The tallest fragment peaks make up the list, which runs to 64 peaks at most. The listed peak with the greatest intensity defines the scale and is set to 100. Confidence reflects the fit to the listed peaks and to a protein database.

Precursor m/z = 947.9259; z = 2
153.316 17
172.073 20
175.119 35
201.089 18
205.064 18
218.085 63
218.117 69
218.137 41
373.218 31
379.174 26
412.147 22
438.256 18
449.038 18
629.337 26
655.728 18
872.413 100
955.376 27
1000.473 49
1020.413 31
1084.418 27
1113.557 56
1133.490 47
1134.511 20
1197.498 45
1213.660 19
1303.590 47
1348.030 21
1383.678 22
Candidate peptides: {"NGQEVAVLEASSSEDM(ox)GR": "fairly confident"}
Modified residues: oxidation on M16
Chemical formula: C74H123N23O33S
Monoisotopic mass: 1893.8374 Da
Precursor mass error: -0.1 ppm
Explained intensity: 25%
Backbone bonds with an ion: 6 of 17
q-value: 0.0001
Source protein: Actin filament-associated protein 1 (AFAP1, Q8N556)
Protein positions: 414-431
Protein's organism: Homo sapiens
Neutral mass: 1893.837 Da
Residues the ladder does not order: N1-G2, Q3-V7, A10-D15, M16-G17
What each peak is: 175.119 y1 | 379.174 y3 | 955.376 y9 | 1084.418 y10 | 1197.498 y11 | 172.073 b2 | 1020.413 y10-CH4SO | 412.147 b4-NH3

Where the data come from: Organism: Homo sapiens. The study tests a T2A self-cleaving peptide and a non-cleavable mutant as matched controls for TurboID proximity labeling, so that the protein of interest is present in both experimental and control setups. It is applied to find interactors of the glucocorticoid receptor and the SARS-CoV-2 nucleocapsid and NSP7 proteins in doxycycline-inducible human cells. The sample: material: cells; extract: streptavidin pull-down of biotinylated proteins. The sample was digested using trypsin. What were the spectra measured on? Q Exactive HF. Peaks come from MaxQuant's processed lists, in which most multiply charged fragments are given as 1+.